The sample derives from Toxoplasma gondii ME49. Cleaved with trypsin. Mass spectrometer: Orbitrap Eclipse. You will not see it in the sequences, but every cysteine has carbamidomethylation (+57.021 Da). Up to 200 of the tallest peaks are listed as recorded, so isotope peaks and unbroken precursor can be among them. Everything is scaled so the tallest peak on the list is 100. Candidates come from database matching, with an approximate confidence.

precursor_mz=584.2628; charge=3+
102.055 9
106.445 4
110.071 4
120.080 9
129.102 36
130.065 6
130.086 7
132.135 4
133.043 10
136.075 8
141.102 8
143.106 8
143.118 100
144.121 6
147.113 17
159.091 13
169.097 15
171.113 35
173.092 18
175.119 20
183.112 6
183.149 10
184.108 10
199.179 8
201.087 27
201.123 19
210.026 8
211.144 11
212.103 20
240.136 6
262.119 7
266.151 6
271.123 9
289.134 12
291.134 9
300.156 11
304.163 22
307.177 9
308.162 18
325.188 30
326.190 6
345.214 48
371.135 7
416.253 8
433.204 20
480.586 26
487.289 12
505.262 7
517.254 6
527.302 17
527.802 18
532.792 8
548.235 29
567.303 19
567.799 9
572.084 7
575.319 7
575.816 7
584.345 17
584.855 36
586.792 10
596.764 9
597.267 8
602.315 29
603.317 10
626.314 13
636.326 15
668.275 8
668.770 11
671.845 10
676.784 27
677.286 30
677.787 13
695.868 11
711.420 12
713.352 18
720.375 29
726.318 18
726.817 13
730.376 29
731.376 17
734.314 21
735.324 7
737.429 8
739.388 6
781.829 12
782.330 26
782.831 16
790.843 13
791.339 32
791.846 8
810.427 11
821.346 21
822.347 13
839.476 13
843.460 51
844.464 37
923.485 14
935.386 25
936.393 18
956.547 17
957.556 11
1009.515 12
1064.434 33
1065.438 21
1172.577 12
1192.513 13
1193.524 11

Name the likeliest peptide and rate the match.
GIEVCKENSWDEER
Certainty: firm, 99%
Alternatives: none found

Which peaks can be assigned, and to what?
immonium E 102.06 | immonium C(cam) 133.04 | a2 143.12 | a2 M+1 144.12 | immonium W 159.09 | b2 171.11 | y1 175.12 | b3 300.16 | y2 304.16 | y3 433.20 | y4 548.24 | y9(2+) 596.76 | y9(2+) M+1 597.27 | y10-17(2+) 668.28 | y10-17(2+) M+1 668.77 | y10(2+) 676.78 | y10(2+) M+1 677.29 | y10(2+) M+2 677.79 | y11(2+) 726.32 | y11(2+) M+1 726.82 | y5 734.31 | y5 M+1 735.32 | y12-18(2+) 781.83 | y12-17(2+) 782.33 | y12-17(2+) M+1 782.83 | y12(2+) 790.84 | y6 821.35 | y6 M+1 822.35 | y7 935.39 | y7 M+1 936.39 | y8 1064.43 | y8 M+1 1065.44 | y9 1192.51 | y9 M+1 1193.52
Probably mixed in: NPLLQDAAPTK, charge 2, m/z 584.32; its peaks: y1 147.11 | b2 212.10 | b3 325.19 | y3 345.21 | y4 416.25 | y5 487.29 | y6 602.32 | y7 730.38 | y8 843.46 | y9 956.55